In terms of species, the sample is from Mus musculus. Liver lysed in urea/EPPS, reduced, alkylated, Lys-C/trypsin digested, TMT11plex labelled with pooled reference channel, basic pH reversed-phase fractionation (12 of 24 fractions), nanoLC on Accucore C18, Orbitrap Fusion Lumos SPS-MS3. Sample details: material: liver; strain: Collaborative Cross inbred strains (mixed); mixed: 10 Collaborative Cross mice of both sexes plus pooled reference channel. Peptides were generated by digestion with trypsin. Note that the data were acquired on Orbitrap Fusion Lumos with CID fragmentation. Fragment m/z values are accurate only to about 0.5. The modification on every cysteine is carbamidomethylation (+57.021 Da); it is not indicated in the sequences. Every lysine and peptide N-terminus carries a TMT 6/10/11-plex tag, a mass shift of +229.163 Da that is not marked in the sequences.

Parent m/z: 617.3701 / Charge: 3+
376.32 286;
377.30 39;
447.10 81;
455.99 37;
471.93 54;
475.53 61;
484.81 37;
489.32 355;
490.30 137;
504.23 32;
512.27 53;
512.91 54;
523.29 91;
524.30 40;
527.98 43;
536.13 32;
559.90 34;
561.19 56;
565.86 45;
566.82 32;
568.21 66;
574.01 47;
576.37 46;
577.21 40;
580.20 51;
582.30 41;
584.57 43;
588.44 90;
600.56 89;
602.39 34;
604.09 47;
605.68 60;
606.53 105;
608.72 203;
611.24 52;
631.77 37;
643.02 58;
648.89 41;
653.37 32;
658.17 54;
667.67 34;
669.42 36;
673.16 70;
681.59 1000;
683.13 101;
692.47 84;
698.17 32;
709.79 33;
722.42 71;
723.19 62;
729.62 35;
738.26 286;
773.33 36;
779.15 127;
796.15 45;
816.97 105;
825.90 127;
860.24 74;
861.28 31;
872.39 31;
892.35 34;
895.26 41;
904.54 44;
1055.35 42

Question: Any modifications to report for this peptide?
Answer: No, there is none to report.

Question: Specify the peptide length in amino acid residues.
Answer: Its length is 13 residues.

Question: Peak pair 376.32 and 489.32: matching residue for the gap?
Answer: The two peaks differ by 113.00; this matches leucine or isoleucine (L/I), residue mass 113.08.

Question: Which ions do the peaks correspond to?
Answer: y1 (376.32); y1 13C (377.30); b6 2+ (447.10); y2 (489.32); y2 13C (490.30); y3 (588.44); b11 2+ (681.59); b4 (692.47); b12 2+ (738.26)

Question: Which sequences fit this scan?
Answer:
- PFAFSLGQGQVIK, probability 99%

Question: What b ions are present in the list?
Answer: b4, b6, b11 and b12.